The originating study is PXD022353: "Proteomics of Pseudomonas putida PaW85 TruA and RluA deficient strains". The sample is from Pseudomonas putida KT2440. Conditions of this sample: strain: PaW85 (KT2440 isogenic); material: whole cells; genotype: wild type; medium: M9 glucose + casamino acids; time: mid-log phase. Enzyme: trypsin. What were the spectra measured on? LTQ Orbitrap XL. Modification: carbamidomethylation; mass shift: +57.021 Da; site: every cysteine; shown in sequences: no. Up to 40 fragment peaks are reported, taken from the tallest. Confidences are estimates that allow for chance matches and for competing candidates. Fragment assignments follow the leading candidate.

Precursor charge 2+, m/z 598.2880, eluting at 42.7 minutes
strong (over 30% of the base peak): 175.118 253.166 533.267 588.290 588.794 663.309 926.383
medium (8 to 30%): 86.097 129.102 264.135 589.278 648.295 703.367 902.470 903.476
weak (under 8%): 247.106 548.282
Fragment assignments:
ion	m/z
y1 +R	175.118
y5	533.267
y6 +D	648.295
y8 +YD	926.383
b4	548.282
b5 +D	663.309
b2-NH3	253.166
parent-H2O++	589.278
L/I immonium	86.097
Top hit: IRYDDASAER (very likely, 90%)
Modifications: none
Elemental formula: C49H78N16O19
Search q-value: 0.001
Protein: Type III pantothenate kinase (coaX, Q88QQ0)
Residues: 161-170
Protein's organism: Pseudomonas putida